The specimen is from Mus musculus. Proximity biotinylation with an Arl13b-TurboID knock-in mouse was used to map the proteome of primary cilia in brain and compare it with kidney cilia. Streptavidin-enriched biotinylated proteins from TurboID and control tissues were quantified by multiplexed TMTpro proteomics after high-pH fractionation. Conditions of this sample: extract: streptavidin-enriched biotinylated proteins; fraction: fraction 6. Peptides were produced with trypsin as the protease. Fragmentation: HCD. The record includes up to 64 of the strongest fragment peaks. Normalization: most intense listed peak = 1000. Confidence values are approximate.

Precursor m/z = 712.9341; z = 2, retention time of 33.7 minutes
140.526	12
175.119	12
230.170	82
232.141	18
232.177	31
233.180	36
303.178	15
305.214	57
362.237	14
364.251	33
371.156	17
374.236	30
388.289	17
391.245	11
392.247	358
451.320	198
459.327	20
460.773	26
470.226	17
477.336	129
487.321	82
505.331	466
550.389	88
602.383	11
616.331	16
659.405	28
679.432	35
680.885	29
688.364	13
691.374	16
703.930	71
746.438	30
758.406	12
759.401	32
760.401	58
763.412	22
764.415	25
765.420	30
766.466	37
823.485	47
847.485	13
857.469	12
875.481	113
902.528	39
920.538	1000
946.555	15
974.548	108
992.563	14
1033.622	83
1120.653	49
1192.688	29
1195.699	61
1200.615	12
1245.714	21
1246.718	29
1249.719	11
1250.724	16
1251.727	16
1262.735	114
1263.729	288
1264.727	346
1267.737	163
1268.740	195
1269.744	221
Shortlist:
- [TMTpro]-SIPGSEVK[TMTpro] - secure
Mass error: +0.3 ppm | From protein: Triple functional domain protein (Trio, Q0KL02) | Location: 1267-1274 | Taxon: Mus musculus | Measured neutral mass: 1423.854 Da | Termini: one end was not made by the enzyme
Assigned peaks: 305.214 (intact tag); 364.251 (a1); 371.156 (internal PGSE); 392.247 (b1); 451.320 (y1); 460.773 (y6++); 470.226 (internal PGSEV); 477.336 (a2); 487.321 (b2-H2O); 505.331 (b2); 550.389 (y2); 602.383 (b3); 659.405 (b4); 679.432 (y3); 703.930 (prec-H2O++); 746.438 (b5); 766.466 (y4); 823.485 (y5); 847.485 (a6); 857.469 (b6-H2O); 875.481 (b6); 902.528 (y6-H2O); 920.538 (y6); 946.555 (a7); 974.548 (b7); 1033.622 (y7)